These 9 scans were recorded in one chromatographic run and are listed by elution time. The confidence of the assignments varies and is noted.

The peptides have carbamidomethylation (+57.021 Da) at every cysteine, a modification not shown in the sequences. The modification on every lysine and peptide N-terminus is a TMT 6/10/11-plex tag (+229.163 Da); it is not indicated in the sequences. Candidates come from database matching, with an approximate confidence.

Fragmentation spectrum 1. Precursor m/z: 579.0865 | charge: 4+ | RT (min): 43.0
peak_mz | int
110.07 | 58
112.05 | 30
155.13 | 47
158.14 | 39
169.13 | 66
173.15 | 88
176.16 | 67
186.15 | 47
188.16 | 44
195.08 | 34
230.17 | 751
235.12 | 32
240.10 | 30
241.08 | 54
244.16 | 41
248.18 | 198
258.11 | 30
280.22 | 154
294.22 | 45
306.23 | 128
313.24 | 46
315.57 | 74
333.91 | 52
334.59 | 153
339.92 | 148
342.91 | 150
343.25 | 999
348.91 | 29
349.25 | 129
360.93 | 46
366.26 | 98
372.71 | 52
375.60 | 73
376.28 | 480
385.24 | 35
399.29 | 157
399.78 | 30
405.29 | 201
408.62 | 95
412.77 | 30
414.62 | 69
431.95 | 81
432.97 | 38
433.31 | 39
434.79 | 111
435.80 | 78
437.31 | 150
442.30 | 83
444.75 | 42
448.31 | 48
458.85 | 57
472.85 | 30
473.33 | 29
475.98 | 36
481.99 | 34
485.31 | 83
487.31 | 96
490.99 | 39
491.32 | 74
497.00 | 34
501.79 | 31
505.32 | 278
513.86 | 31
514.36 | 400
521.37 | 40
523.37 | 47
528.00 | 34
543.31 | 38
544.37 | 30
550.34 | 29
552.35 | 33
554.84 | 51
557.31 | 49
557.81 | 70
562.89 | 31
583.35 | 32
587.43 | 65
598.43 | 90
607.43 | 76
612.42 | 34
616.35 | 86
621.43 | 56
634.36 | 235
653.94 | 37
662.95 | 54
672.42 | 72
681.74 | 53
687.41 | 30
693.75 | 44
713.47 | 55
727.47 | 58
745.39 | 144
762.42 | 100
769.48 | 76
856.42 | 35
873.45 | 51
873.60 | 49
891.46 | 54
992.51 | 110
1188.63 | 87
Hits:
1. KKT[+79.9663]PVTEQEEK - 99%
Modifications: phosphorylation on T3
Matched intensity: 37%
Peak annotations:
cleaved tag: 230.17
y2-H2O(2+): 244.16
b1(2+): 294.22
b2(3+): 315.57
y4-H2O(2+): 372.71
y1: 376.28
b2(2+): 472.85
y2-H2O: 487.31
y2: 505.32
b3-H3PO4(2+): 514.36
b3-NH3(2+): 554.84
b4-H3PO4(2+): 562.89
b1: 587.43
b5-H3PO4(2+): 612.42
y3-H2O: 616.35
y3: 634.36
b6-H3PO4(2+): 662.95
b7-H3PO4(2+): 727.47
y4-NH3: 745.39
y4: 762.42
y5-H2O: 873.45
y5: 891.46
y6: 992.51
y8: 1188.63

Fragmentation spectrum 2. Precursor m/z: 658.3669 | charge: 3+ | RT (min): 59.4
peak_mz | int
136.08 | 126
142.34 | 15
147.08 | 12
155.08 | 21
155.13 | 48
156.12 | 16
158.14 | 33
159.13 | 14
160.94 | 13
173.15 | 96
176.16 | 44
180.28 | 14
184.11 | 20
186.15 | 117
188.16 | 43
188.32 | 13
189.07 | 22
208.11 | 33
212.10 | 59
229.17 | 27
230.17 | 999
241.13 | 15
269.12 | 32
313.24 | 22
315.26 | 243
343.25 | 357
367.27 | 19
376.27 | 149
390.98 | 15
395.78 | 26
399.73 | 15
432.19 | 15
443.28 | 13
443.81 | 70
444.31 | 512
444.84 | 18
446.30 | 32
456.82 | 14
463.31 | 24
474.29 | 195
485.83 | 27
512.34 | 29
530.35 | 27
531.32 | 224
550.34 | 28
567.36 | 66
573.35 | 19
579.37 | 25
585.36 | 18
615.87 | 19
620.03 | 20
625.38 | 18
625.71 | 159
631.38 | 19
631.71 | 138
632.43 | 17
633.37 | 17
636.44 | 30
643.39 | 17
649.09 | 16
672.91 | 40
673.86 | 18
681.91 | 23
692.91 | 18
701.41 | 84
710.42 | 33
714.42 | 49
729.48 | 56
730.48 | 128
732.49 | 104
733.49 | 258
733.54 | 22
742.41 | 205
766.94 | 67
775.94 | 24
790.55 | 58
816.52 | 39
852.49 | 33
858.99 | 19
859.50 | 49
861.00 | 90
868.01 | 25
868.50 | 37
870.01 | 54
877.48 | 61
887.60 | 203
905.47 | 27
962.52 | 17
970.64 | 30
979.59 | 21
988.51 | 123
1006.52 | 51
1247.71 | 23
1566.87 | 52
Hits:
1. IMGPNYT[+79.9663]PGKK - 99%
Modifications: phosphorylation on T7
Matched intensity: 64%
Peak annotations:
imm(Y): 136.08
int(GP): 155.08
int(PN-CO): 184.11
int(MG): 189.07
int(PN): 212.10
cleaved tag: 230.17
int(GPN): 269.12
a1: 315.26
b1: 343.25
y2(2+): 367.27
y1: 376.27
y3(2+): 395.78
int(GPNY): 432.19
y4(2+): 444.31
a2: 446.30
b2: 474.29
y5-H3PO4(2+): 485.83
int(PGK): 512.34
b3: 531.32
y6-H3PO4(2+): 567.36
prec-H3PO4(3+): 625.71
y8-H3PO4(2+): 672.91
y9-H3PO4(2+): 701.41
a5: 714.42
b5: 742.41
y10-H3PO4(2+): 766.94
y3: 790.55
a6: 877.48
y4: 887.60
b6: 905.47
y5-H3PO4: 970.64
b7-H3PO4: 988.51

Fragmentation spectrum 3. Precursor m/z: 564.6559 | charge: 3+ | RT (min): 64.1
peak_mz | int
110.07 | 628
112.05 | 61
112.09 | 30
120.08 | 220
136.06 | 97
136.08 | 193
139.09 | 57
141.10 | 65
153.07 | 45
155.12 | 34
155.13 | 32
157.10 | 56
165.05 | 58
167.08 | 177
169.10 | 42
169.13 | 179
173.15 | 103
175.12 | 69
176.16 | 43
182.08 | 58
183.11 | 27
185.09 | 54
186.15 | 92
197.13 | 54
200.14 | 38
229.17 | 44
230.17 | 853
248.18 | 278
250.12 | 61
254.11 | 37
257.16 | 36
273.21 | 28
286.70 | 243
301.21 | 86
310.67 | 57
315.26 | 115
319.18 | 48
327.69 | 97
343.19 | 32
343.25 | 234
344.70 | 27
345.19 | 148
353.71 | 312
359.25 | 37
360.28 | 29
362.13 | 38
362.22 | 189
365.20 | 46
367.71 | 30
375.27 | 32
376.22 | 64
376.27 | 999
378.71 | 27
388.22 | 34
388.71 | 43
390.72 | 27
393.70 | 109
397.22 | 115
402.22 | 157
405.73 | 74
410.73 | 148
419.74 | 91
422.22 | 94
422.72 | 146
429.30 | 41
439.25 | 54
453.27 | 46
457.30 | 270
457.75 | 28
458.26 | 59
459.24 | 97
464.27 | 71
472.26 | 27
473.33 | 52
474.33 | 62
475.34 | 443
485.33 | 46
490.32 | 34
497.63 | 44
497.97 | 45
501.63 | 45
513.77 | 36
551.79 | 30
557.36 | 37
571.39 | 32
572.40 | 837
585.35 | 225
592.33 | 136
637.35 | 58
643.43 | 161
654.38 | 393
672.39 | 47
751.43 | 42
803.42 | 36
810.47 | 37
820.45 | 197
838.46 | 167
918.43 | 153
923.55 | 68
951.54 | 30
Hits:
1. LNQS[+79.9663]PSLAPVK - 99%
Modifications: phosphorylation on S4
Matched intensity: 44%
Peak annotations:
cleaved tag: 230.17
y3(2+): 286.70
a1: 315.26
b1: 343.25
y1-NH3: 359.25
y1: 376.27
a2: 429.30
b2: 457.30
y2: 475.34
a3: 557.36
y3: 572.40
b3: 585.35
y4: 643.43
b4-H3PO4: 654.38
b5-H3PO4: 751.43
b6-H3PO4: 838.46
b6-H2O: 918.43
b7-H3PO4: 951.54

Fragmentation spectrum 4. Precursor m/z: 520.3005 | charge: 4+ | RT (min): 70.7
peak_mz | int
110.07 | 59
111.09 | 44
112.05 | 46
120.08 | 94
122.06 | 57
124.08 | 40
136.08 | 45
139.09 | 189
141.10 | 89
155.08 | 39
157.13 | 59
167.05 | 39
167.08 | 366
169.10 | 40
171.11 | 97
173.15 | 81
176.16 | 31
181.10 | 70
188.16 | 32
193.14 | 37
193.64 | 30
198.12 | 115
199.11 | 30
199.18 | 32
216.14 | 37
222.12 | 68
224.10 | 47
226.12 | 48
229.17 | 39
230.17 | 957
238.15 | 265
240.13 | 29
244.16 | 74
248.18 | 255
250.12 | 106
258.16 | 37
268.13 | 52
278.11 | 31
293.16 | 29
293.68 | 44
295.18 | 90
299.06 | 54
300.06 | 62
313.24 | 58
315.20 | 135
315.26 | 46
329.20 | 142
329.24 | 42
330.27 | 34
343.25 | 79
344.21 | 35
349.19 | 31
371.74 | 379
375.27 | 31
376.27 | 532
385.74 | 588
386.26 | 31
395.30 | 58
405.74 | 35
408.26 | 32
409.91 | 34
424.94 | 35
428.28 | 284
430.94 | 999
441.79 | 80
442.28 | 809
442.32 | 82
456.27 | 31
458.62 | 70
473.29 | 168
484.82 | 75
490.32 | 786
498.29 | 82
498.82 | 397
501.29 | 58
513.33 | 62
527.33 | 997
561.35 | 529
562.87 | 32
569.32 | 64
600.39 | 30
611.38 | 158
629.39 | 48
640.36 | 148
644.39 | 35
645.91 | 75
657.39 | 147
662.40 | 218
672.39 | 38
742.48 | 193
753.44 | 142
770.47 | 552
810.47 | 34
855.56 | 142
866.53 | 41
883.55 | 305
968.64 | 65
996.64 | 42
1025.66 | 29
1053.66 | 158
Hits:
1. REAALILGVS[+79.9663]PTANK - 99%
Modifications: phosphorylation on S10
Matched intensity: 60%
Peak annotations:
int(LG): 171.11
int(PT-H2O): 181.10
b1(2+): 193.64
int(PT): 199.11
cleaved tag: 230.17
b2(2+): 258.16
b3(2+): 293.68
b4(2+): 329.20
y1: 376.27
b5(2+): 385.74
b6(2+): 442.28
y2-NH3: 473.29
y2: 490.32
b2-NH3: 498.29
b7(2+): 498.82
b8(2+): 527.33
y3: 561.35
b3-NH3: 569.32
b10-H3PO4(2+): 611.38
a4: 629.39
b4-NH3: 640.36
y4-H2O: 644.39
b4: 657.39
y4: 662.40
a5: 742.48
b5-NH3: 753.44
b5: 770.47
a6: 855.56
b6-NH3: 866.53
b6: 883.55
a7: 968.64
b7: 996.64
a8: 1025.66
b8: 1053.66

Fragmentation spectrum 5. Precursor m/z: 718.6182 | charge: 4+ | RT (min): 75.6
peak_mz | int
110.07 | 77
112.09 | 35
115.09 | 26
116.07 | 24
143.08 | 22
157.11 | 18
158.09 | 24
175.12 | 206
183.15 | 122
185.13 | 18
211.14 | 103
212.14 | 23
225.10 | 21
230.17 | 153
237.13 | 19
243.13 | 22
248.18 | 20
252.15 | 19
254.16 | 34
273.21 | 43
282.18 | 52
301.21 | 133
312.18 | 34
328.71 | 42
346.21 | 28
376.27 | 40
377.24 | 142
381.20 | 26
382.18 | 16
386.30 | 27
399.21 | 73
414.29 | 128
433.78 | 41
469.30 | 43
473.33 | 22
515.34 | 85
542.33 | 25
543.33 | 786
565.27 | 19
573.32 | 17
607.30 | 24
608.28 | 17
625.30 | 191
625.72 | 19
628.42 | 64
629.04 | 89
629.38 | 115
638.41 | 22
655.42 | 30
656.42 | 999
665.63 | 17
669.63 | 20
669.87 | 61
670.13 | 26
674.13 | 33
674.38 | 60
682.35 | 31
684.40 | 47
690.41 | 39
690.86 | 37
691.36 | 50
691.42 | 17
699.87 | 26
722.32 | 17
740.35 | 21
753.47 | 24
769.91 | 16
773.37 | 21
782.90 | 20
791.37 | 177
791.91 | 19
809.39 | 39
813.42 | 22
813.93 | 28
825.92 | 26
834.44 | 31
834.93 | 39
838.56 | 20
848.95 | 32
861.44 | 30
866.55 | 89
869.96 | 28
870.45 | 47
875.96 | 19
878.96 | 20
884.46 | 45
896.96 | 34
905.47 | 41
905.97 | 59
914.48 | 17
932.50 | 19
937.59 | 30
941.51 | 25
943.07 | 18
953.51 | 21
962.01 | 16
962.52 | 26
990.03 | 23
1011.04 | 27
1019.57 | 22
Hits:
1. ALELPLAASSIPRPRT[+79.9663]PS[+79.9663]PESHR - 35%
2. ALELPLAAS[+79.9663]SIPRPRTPS[+79.9663]PESHR - 25%
3. ALELPLAASS[+79.9663]IPRPRTPS[+79.9663]PESHR - 15%
4. ALELPLAAS[+79.9663]SIPRPRT[+79.9663]PSPESHR - 15%
Peak annotations for the first candidate:
imm(H): 110.07
imm(R-NH3): 112.09
int(AA-CO): 115.09
int(AA): 143.08
y1-H2O: 157.11
y1-NH3: 158.09
y1: 175.12
int(LP-CO): 183.15
int(LA): 185.13
int(LP): 211.14
int(SH): 225.10
cleaved tag: 230.17
int(LE): 243.13
int(PR): 254.16
a1: 273.21
int(PLA): 282.18
b1: 301.21
y2: 312.18
y3-H2O: 381.20
y3-NH3: 382.18
a2: 386.30
y3: 399.21
b2: 414.29
a3: 515.34
b3: 543.33
y5-H2O: 607.30
y5-NH3: 608.28
y5: 625.30
a4: 628.42
b4-H2O: 638.41
b4: 656.42
b5: 753.47
y7-H3PO4: 791.37
a6: 838.56
b6: 866.55
b7: 937.59
b16-H3PO4(2+): 943.07

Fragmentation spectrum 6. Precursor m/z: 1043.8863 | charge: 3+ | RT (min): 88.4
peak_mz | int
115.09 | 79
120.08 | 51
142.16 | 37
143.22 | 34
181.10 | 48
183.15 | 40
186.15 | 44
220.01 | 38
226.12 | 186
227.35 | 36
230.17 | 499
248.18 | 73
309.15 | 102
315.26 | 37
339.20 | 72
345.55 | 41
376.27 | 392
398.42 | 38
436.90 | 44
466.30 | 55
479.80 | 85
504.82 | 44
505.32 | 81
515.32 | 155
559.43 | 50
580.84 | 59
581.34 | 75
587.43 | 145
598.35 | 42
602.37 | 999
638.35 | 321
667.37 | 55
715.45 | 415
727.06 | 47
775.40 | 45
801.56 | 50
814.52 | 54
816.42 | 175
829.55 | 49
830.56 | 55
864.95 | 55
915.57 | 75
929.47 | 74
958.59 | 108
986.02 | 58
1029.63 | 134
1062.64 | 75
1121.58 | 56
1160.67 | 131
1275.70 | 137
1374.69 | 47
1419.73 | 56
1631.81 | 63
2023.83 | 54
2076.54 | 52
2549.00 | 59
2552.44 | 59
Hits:
1. KIEEAMDGSET[+79.9663]PQLFTVLPEK - 95%
Modifications: phosphorylation on T11
Matched intensity: 74%
Peak annotations:
imm(F): 120.08
int(PQ): 226.12
cleaved tag: 230.17
int(PQL): 339.20
y1: 376.27
b4(2+): 479.80
y2: 505.32
b5(2+): 515.32
a1: 559.43
b6(2+): 580.84
b6(2+) 13C: 581.34
b1: 587.43
y3: 602.37
b7(2+): 638.35
y4: 715.45
a3: 801.56
y5: 814.52
b11-H3PO4(2+): 816.42
b3: 829.55
b12-H3PO4(2+): 864.95
y6: 915.57
b4: 958.59
b5: 1029.63
y7: 1062.64
b6: 1160.67
b7: 1275.70

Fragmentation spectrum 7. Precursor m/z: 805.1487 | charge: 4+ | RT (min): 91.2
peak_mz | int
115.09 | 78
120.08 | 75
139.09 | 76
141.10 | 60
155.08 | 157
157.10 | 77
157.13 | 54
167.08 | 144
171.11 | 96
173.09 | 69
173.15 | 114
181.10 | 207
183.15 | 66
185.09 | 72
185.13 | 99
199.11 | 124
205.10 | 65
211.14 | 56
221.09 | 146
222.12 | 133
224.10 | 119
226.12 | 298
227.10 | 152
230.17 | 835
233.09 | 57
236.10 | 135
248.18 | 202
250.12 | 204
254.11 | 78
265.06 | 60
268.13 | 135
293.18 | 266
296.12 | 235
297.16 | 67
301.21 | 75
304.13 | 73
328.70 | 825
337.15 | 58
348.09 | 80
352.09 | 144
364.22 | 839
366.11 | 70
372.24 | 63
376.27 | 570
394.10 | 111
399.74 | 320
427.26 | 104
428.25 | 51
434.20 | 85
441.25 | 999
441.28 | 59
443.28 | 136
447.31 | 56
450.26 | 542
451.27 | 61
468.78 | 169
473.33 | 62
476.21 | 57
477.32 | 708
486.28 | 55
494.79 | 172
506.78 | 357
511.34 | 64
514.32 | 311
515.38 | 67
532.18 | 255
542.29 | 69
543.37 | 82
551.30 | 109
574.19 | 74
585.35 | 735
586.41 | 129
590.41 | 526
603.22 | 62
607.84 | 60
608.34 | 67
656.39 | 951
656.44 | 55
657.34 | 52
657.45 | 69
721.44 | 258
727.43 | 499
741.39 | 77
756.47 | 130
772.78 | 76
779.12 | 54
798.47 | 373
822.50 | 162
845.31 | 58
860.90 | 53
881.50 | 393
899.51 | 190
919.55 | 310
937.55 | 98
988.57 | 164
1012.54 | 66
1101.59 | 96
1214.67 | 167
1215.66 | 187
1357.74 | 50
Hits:
1. AAAAAAAATMALAAPSSPT[+79.9663]PES[+79.9663]PTMLTK - 50%
2. AAAAAAAATMALAAPSS[+79.9663]PTPES[+79.9663]PTMLTK - 35%
3. AAAAAAAATMALAAPS[+79.9663]SPTPES[+79.9663]PTMLTK - 10%
Peak annotations for the first candidate:
cleaved tag: 230.17
b1: 301.21
int(ATM): 304.13
int(SPT[+79.9663]-H2O): 348.09
int(SPT[+79.9663]): 366.11
b2: 372.24
y1: 376.27
int(PES[+79.9663]): 394.10
b3: 443.28
y6-H2O(2+): 451.27
y2: 477.32
y7-H3PO4(2+): 494.79
b4: 514.32
b5: 585.35
y3: 590.41
y9-H3PO4(2+): 607.84
y9-H3PO4(2+) 13C: 608.34
b6: 656.39
y4: 721.44
b7: 727.43
b8: 798.47
y5: 822.50
b9-H2O: 881.50
b9: 899.51
y6: 919.55
y7-H3PO4: 988.57
b10-H2O: 1012.54
b11: 1101.59
b12: 1214.67

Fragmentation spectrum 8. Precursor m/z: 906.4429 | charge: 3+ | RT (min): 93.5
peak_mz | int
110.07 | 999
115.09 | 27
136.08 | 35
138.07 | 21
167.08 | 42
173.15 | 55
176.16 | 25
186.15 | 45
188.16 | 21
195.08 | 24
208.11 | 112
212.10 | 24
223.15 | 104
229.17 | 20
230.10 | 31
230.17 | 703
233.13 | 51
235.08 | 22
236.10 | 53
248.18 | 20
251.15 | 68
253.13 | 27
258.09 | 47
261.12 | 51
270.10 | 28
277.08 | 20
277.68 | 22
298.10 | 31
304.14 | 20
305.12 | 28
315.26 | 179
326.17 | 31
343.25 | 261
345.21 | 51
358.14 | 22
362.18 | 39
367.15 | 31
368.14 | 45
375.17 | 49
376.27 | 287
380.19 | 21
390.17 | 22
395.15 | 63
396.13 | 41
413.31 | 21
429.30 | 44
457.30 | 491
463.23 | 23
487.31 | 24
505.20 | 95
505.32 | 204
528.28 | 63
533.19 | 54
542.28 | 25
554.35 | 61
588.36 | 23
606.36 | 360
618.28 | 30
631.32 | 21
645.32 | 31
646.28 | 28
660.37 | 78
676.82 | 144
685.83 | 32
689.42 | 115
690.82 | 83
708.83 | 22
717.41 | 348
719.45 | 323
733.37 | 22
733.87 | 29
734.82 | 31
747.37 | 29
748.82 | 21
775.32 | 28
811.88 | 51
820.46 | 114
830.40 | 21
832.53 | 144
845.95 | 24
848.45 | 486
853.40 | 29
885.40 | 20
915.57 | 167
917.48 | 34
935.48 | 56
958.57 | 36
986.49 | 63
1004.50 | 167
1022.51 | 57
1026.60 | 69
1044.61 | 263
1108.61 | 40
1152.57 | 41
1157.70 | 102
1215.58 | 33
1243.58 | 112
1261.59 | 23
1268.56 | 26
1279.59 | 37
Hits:
1. INPYMSS[+79.9663]PCHIEM[+15.9949]ILTEK - 98%
Modifications: phosphorylation on S7 and oxidation on M13
Matched intensity: 74%
Peak annotations:
imm(H): 110.07
imm(Y): 136.08
int(NP): 212.10
int(HI-CO): 223.15
int(PC-CO): 230.10
cleaved tag: 230.17
int(PY-CO): 233.13
int(HI): 251.15
int(PC): 258.09
int(PY): 261.12
int(CH-CO): 270.10
int(EM[+15.9949]): 277.08
int(CH): 298.10
a1: 315.26
b1: 343.25
int(HIE-H2O): 362.18
int(NPY): 375.17
y1: 376.27
int(HIE): 380.19
int(IEM[+15.9949]): 390.17
int(PCH): 395.15
a2: 429.30
b2: 457.30
y2-H2O: 487.31
y2: 505.32
b3: 554.35
y3-H2O: 588.36
y3: 606.36
a4: 689.42
b4: 717.41
y4: 719.45
b10(2+): 748.82
a5: 820.46
y5: 832.53
b5: 848.45
y6-CH4SO: 915.57
b6-H2O: 917.48
b6: 935.48
b7-H3PO4: 1004.50
y7-CH4SO: 1044.61
y7: 1108.61
y8-CH4SO: 1157.70
b9-H3PO4: 1261.59

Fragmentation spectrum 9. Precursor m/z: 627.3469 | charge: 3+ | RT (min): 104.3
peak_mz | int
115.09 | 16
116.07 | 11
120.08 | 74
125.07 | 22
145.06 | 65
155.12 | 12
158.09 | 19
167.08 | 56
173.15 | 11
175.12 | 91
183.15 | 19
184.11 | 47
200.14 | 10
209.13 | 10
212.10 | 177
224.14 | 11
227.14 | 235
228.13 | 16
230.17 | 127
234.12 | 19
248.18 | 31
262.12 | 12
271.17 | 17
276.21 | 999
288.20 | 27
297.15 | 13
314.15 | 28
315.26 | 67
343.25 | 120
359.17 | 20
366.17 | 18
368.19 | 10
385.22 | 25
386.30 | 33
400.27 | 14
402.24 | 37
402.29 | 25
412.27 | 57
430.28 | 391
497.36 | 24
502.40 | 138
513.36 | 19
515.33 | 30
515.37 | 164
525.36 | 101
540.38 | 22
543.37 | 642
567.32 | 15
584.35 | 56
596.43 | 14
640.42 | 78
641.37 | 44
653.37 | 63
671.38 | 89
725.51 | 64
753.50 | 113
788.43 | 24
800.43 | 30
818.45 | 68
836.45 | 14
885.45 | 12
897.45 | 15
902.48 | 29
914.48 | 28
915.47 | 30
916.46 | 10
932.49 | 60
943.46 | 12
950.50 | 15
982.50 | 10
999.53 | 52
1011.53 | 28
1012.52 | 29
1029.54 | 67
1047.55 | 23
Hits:
1. ISLPLPNFSS[+79.9663]LNLR - 85%
2. ISLPLPNFS[+79.9663]SLNLR - 15%
Modifications: phosphorylation on S10
Matched intensity: 56%
Peak annotations for the first candidate:
imm(F): 120.08
y1-NH3: 158.09
y1: 175.12
int(PN-CO): 184.11
int(LN-CO): 200.14
int(PN): 212.10
int(LN): 228.13
cleaved tag: 230.17
int(NF-CO): 234.12
int(NF): 262.12
y2-NH3: 271.17
y2: 288.20
a1: 315.26
b1: 343.25
int(PNF): 359.17
y3-NH3: 385.22
y3: 402.24
a2: 402.29
b2-H2O: 412.27
b2: 430.28
y4: 515.33
a3: 515.37
b3-H2O: 525.36
b3: 543.37
y5-H3PO4: 584.35
b4: 640.42
y6-H3PO4: 671.38
a5: 725.51
b5: 753.50
y7-H3PO4: 818.45
y8-H3PO4: 932.49
y9-H3PO4: 1029.54

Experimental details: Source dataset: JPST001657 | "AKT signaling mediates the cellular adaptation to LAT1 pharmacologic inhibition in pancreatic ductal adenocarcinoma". Derived from Homo sapiens. Cell lysates digested, labelled with tandem mass tags, phosphopeptides enriched by immobilized metal affinity chromatography (stepwise elution fractions); LC-MS/MS on a Q Exactive with MS2-based TMT quantitation. Proteins were digested with trypsin. Instrument: Q Exactive.